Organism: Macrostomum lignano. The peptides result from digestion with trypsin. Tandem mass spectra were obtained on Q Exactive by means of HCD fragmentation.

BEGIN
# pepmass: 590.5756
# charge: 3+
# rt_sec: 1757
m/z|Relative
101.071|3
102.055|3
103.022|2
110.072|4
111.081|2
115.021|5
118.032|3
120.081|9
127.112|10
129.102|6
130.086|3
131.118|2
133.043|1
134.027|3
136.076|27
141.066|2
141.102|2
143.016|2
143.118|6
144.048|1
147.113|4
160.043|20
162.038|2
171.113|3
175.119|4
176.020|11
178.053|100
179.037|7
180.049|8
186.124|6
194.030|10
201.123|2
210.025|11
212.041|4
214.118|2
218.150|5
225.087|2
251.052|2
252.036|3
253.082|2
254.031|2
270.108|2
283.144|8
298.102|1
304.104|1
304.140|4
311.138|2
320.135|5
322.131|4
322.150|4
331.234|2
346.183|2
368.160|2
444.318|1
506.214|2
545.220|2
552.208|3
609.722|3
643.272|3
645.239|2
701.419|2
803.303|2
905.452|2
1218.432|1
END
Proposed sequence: YFGLAN[+0.9840]GNEC[+57.0215]HC[+57.0215]GNR
Estimated confidence: 0.98
Mods: deamidation on N6, carbamidomethylation on C10 and carbamidomethylation on C12
Chemical formula: C72H104N24O25S2
Monoisotopic mass: 1768.7046 Da
Precursor mass error: +0.2 ppm
Share of listed intensity explained: 21%
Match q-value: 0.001
Measured neutral mass: 1768.705 Da
Fragment ions: 175.119 -> y1, 346.183 -> y3, 506.214 -> y4, 643.272 -> y5, 803.303 -> y6, 552.208 -> y9 2+, 1218.432 -> y10, 609.722 -> y10 2+, 645.239 -> y11 2+, 311.138 -> b2, 368.160 -> b3, 283.144 -> a2, 102.055 -> imm E, 110.072 -> imm H, 120.081 -> imm F, 133.043 -> imm C(cam), 136.076 -> imm Y